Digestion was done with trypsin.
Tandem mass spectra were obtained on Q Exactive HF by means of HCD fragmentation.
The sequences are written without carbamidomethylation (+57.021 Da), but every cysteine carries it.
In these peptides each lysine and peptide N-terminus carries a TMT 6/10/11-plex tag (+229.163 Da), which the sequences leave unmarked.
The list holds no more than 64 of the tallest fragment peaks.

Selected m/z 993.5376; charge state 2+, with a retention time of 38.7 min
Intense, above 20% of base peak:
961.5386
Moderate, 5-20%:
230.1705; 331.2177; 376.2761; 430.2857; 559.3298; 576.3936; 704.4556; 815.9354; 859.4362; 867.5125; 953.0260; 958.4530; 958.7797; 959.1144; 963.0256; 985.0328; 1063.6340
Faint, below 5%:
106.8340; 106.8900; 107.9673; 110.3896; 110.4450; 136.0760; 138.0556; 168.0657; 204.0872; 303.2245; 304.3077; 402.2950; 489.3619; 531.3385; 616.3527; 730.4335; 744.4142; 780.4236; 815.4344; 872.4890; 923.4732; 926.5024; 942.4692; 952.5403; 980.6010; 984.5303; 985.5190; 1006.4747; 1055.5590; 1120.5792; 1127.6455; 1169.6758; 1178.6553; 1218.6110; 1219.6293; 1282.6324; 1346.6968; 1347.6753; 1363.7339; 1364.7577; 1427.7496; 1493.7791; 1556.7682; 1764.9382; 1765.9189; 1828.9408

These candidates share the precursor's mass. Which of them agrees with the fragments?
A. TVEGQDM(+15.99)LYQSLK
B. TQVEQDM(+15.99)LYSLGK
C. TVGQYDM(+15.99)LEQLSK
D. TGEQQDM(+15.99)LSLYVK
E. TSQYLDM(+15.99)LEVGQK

A, i.e. TVEGQDM(+15.99)LYQSLK. In terms of matched b and y ions, the counts are 17 for A, 3 for B, 7 for C, 2 for D and 2 for E.

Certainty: 99%
Explained peaks:
imm(Y): 136.08
intact tag: 230.17
a1+: 303.22
b1+: 331.22
y1+: 376.28
a2+: 402.30
b2+: 430.29
y2+: 489.36
a3+: 531.34
b3+: 559.33
y3+: 576.39
b4+: 616.35
y4+: 704.46
b5+: 744.41
b6+: 859.44
y5+: 867.51
p-CH4SO++: 961.54
y6+: 980.60
p-H2O++: 984.53
p-NH3++: 985.03
b7+: 1006.47
b8-CH4SO+: 1055.56
y7-CH4SO+: 1063.63
y7+: 1127.65
b9+: 1282.63
y10+: 1427.75
y11+: 1556.77